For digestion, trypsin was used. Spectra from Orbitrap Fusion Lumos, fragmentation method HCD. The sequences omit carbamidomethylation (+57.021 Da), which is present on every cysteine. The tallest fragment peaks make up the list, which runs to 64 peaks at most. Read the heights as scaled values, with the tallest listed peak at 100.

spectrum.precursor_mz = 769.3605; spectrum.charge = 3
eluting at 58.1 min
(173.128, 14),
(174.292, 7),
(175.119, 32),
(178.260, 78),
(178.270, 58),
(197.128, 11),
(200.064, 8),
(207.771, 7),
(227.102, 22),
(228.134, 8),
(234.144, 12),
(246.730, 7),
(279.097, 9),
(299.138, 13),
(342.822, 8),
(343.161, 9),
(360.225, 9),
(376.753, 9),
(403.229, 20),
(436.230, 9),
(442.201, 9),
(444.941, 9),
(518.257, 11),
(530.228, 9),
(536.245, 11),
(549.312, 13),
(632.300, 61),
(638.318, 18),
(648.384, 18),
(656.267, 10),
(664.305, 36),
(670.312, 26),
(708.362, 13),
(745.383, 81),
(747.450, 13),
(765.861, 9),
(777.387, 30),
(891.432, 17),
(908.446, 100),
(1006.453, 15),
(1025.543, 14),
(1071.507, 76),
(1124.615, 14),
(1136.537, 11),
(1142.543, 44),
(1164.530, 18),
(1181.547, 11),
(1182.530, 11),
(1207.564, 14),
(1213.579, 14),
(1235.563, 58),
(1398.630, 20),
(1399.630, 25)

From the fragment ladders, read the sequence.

Since the precursor at m/z 769.3605 has charge 3+, its neutral mass is 2305.060 Da.

y series, read from the C-terminus, beginning at water plus a proton (19.018):
y1 175.119: +156.101 = R
y3 403.229: +228.110 = a gap that fits D + L/I, or E + V, or M + P (order open)
y4 518.257: +115.028 = D
y5 632.300: +114.043 = N
y6 745.383: +113.083 = L/I
y7 908.446: +163.063 = Y
y8 1071.507: +163.061 = Y
y9 1142.543: +71.036 = A
y10 1213.579: +71.036 = A
Final y -> MH+: 1092.49 = a gap (residues unknown)

b series read N-terminus first; origin at a proton (1.007):
b(n) 536.245: +535.238 = a gap (residues unknown)
b(n) 664.305: +128.060 = Q
b(n) 777.387: +113.082 = L/I
b(n) 891.432: +114.045 = N
b(n) 1006.453: +115.021 = D
b(n) 1164.530: +158.077 = a gap that fits A + S, or G + T (order open)
b(n) 1235.563: +71.033 = A
b(n) 1398.630: +163.067 = Y

Given the precursor mass, the b ion at 1006.453 and the y ion at 1213.579 break bonds that are 87.04 apart: S

That gives <535.238>QLNDSAAYYLND<228.110>R; these steps do not settle the rest. L is written for L/I.

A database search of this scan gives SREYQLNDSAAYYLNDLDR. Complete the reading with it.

The gap of 535.238 is SREY, calculated 535.239.
The gap of 228.110 is LD, calculated 228.111.
Peptide mass: 2305.061 Da (calculated).

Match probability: 99%
Assignments:
- y1, 175.119
- y3, 403.229
- y4, 518.257
- y5, 632.300
- y6, 745.383
- y7, 908.446
- y8, 1071.507
- y9, 1142.543
- y10, 1213.579
- b4, 536.245
- b5, 664.305
- b6, 777.387
- b7, 891.432
- b8, 1006.453
- b10, 1164.530
- b11, 1235.563
- b12, 1398.630
- a10, 1136.537
- a11, 1207.564
- int(LN), 228.134
- int(LND), 343.161
- b12 13C, 1399.630
Looks chimeric with: GAHGIIVVYDVTDQESFNNVK, charge 3, m/z 769.05; its peaks: y3 360.225, b5 436.230, b6 549.312, b7 648.384, y6 708.362, b8 747.450, b10 1025.543, b11 1124.615, y10 1181.547